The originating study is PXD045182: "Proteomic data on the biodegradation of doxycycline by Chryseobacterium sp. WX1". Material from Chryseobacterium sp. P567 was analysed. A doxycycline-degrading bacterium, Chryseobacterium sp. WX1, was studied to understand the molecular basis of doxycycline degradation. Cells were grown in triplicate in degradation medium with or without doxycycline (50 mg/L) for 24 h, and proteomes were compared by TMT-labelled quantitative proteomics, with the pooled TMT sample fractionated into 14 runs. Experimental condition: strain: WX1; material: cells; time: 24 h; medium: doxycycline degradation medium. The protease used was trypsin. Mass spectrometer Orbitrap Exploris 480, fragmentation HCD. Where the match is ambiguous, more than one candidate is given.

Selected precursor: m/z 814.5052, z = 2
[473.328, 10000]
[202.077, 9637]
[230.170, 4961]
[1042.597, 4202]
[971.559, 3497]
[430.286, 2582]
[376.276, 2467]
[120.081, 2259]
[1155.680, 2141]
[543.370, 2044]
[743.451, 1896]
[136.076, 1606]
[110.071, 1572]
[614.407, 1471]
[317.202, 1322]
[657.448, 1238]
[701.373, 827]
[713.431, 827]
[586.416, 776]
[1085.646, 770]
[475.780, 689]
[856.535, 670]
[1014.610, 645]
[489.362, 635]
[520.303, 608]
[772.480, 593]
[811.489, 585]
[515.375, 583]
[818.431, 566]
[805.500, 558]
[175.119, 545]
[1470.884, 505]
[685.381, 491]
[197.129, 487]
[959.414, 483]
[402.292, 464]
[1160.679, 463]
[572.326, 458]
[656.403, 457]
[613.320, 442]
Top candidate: [TMT6plex]-SLIAELDAIPK[TMT6plex]
How sure: 99%
Alternative assignments: none
Chemical formula: C69[13C]8H132N14[15N]2O21; Calculated mass: 1626.9962 Da; Precursor error: -0.2 ppm; Bonds covered: 10 of 10; Observed mass: 1626.996 Da; Order taken from the database: none
What each peak is:
y1	376.28
y2	473.33
y3	586.42
y4	657.45
y5	772.48
y7	1014.61
y8	1085.65
y10++	656.40
b1	317.20
b2	430.29
b3	543.37
b4	614.41
b5	743.45
b6	856.54
b7	971.56
b8	1042.60
b9	1155.68
a2	402.29
a3	515.38
p-H2O++	805.50
cleaved tag	230.17